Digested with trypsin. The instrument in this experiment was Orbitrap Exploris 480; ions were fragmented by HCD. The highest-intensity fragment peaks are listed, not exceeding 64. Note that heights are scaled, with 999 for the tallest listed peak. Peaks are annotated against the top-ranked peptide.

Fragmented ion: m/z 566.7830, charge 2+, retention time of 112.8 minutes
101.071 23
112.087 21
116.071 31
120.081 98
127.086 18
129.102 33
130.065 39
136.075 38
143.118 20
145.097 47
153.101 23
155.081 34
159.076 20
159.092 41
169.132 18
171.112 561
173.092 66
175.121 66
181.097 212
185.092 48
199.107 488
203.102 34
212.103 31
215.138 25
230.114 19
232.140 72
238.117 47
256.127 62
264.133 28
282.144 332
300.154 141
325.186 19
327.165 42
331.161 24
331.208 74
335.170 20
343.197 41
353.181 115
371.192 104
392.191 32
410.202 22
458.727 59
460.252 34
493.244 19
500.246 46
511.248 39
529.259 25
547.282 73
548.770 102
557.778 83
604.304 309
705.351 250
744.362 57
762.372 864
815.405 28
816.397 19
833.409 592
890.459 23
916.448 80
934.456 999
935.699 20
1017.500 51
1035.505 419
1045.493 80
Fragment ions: 112.087 is imm(R-NH3) | 145.097 is int(TA-CO) | 155.081 is int(TA-H2O) | 159.076 is int(GT) | 171.112 is a(2) | 173.092 is int(TA) | 175.121 is y(1) | 181.097 is b(2)-H2O | 185.092 is int(TT-H2O) | 199.107 is b(2) | 203.102 is int(TT) | 212.103 is int(TAG-H2O) | 230.114 is int(TAG) | 232.140 is y(2) | 282.144 is b(3)-H2O | 300.154 is b(3) | 331.161 is int(TTAG) | 331.208 is y(3) | 343.197 is a(4) | 353.181 is y(7)^2 | 371.192 is b(4) | 410.202 is b(5)-H2O | 458.727 is y(10)-H2O^2 | 460.252 is y(4) | 511.248 is b(6)-H2O | 529.259 is b(6) | 547.282 is y(5) | 557.778 is p-H2O^2 | 604.304 is y(6) | 705.351 is y(7) | 744.362 is y(8)-H2O | 762.372 is y(8) | 815.405 is y(9)-H2O | 833.409 is y(9) | 916.448 is y(10)-H2O | 934.456 is y(10) | 1017.500 is y(11)-H2O | 1035.505 is y(11)
First choice: PTTAGTGSEVGR
Probability correct: 0.99
Monoisotopic mass: 1131.5520 Da; Error: -0.5 ppm; Backbone bonds with an ion: 11 of 11; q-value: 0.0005; Measured neutral mass: 1131.551 Da